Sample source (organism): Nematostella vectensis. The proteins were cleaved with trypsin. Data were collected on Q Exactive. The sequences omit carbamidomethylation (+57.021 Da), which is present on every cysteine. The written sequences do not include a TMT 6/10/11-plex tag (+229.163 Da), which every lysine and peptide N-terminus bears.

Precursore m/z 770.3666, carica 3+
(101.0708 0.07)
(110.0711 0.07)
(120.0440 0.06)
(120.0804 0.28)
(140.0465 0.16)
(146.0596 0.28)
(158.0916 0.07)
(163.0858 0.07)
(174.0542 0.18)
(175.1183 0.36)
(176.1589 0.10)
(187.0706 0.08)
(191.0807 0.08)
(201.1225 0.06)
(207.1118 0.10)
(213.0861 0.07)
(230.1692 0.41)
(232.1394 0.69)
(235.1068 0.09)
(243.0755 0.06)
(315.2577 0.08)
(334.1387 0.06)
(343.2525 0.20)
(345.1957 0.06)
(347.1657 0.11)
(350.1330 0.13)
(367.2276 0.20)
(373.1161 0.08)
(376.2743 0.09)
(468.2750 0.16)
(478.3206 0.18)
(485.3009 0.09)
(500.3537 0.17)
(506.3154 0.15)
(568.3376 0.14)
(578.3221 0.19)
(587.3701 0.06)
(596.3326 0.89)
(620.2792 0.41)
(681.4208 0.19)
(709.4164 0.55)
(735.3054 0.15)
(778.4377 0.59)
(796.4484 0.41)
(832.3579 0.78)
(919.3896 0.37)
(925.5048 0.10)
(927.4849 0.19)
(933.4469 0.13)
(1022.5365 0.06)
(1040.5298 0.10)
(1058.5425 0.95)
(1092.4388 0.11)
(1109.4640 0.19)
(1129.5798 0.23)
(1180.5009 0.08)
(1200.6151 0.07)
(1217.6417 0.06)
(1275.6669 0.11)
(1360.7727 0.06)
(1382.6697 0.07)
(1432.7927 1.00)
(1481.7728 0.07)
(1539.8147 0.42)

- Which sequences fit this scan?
  1. HTQISFDAAW(+3.99)SPDCIDGR	very likely

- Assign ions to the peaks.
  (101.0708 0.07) Q immonium
(110.0711 0.07) H immonium
(120.0440 0.06) ?
(120.0804 0.28) F immonium
(140.0465 0.16) ?
(146.0596 0.28) ?
(158.0916 0.07) y1-NH3
(163.0858 0.07) ?
(174.0542 0.18) ?
(175.1183 0.36) y1
(176.1589 0.10) ?
(187.0706 0.08) int(DA)
(191.0807 0.08) ?
(201.1225 0.06) int(IS)
(207.1118 0.10) int(SF-CO)
(213.0861 0.07) int(PD)
(230.1692 0.41) tag ion
(232.1394 0.69) y2
(235.1068 0.09) int(SF)
(243.0755 0.06) ?
(315.2577 0.08) ?
(334.1387 0.06) int(FDA)
(343.2525 0.20) ?
(345.1957 0.06) ?
(347.1657 0.11) y3
(350.1330 0.13) int(SFD)
(367.2276 0.20) b1
(373.1161 0.08) int(PDC)
(376.2743 0.09) ?
(468.2750 0.16) b2
(478.3206 0.18) ?
(485.3009 0.09) ?
(500.3537 0.17) ?
(506.3154 0.15) ?
(568.3376 0.14) a3
(578.3221 0.19) b3-H2O
(587.3701 0.06) ?
(596.3326 0.89) b3
(620.2792 0.41) y5
(681.4208 0.19) a4
(709.4164 0.55) b4
(735.3054 0.15) y6
(778.4377 0.59) b5-H2O
(796.4484 0.41) b5
(832.3579 0.78) y7
(919.3896 0.37) y8
(925.5048 0.10) b6-H2O
(927.4849 0.19) ?
(933.4469 0.13) ?
(1022.5365 0.06) ?
(1040.5298 0.10) b7-H2O
(1058.5425 0.95) b7
(1092.4388 0.11) y9-NH3
(1109.4640 0.19) y9
(1129.5798 0.23) b8
(1180.5009 0.08) y10
(1200.6151 0.07) b9
(1217.6417 0.06) ?
(1275.6669 0.11) ?
(1360.7727 0.06) ?
(1382.6697 0.07) ?
(1432.7927 1.00) ?
(1481.7728 0.07) ?
(1539.8147 0.42) ?

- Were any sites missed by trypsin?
  None present.

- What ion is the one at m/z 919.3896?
  Peak m/z 919.3896 -> y8: the last 8 residues (SPDCIDGR), charge 1+.

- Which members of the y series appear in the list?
  y1, y2, y3, y5, y6, y7, y8, y9 and y10.